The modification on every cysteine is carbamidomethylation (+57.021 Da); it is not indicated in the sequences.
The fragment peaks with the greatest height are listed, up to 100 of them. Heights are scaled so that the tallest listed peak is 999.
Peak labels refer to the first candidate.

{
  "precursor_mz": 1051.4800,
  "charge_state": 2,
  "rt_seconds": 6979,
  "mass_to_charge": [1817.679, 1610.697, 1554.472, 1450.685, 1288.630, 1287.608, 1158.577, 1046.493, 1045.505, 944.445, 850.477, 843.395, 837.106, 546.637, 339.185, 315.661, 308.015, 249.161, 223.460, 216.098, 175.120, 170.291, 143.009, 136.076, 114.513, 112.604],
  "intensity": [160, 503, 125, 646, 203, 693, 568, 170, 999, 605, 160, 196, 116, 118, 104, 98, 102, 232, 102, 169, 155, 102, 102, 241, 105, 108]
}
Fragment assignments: 175.120 -> y1 +R, 843.395 -> y6, 944.445 -> y7 +T, 1045.505 -> y8 +T, 1158.577 -> y9 +L, 1287.608 -> y10 +E, 1450.685 -> y11 +Y, 1610.697 -> y12 +C, 249.161 -> a2, 216.098 -> SQ internal, 136.076 -> imm Y
Hits:
- LYSQCYELTTNEYVYR (99%)
PTMs: only the fixed ones
Elemental formula: C94H136N22O31S
Matched intensity: 73%
Bond coverage: 8 of 15
Species: Homo sapiens
Stretches of unproven order: L1-Q4, N11-Y15

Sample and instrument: Organism(s): Homo sapiens. Conditions of this sample: material: cell line. Acquired with HCD fragmentation.